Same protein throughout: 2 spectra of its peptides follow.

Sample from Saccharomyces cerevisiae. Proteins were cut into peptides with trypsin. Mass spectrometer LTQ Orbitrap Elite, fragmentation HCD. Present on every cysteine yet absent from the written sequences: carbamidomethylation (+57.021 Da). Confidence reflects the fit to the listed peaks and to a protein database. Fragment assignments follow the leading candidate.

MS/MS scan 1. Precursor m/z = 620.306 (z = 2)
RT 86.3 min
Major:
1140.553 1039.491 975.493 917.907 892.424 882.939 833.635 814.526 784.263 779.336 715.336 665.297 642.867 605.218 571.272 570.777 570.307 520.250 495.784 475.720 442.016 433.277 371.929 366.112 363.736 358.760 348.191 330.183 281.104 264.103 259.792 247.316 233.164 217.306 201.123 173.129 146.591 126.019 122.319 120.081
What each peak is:
  665.297 y4
  779.336 y5 +N
  892.424 y6 +I
  1039.491 y7 +F
  520.250 y7(2+)
  1140.553 y8 +T
  570.777 y8(2+)
  201.123 b2 +VT
  348.191 b3 +F
  715.336 y5-64
  975.493 y7-64
  330.183 b3-18
  173.129 a2
  120.081 imm. F
What it could be: {"VTFINK(succ)M(ox)DR": "confident"}

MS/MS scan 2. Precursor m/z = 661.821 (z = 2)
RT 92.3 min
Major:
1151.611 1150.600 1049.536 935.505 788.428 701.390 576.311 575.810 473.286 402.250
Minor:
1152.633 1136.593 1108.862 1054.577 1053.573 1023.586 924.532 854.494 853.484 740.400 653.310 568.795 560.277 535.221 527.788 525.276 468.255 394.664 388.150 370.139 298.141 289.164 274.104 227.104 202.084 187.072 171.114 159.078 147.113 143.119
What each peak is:
  289.164 y2 +NR
  402.250 y3 +L
  473.286 y4 +A
  701.390 y5 +K(succ)
  788.428 y6 +S
  935.505 y7 +F
  468.255 y7(2+)
  1049.536 y8 +N
  525.276 y8(2+)
  1136.593 y9 +S
  568.795 y9(2+)
  187.072 b2 +DA
  274.104 b3 +S
  388.150 b4 +N
  535.221 b5 +F
  560.277 y9-17(2+)
  370.139 b4-18
  159.078 a2
  653.310 parent-17(2+)
What it could be: {"DASNFSK(succ)ALNR": "confident"}

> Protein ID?
Elongation factor G, mitochondrial (MEF1, P25039).

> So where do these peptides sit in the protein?
VTFINKMDR (198-206), DASNFSKALNR (482-492).

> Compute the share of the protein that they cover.
The peptides cover 20 of the 761 residues, i.e. 3%.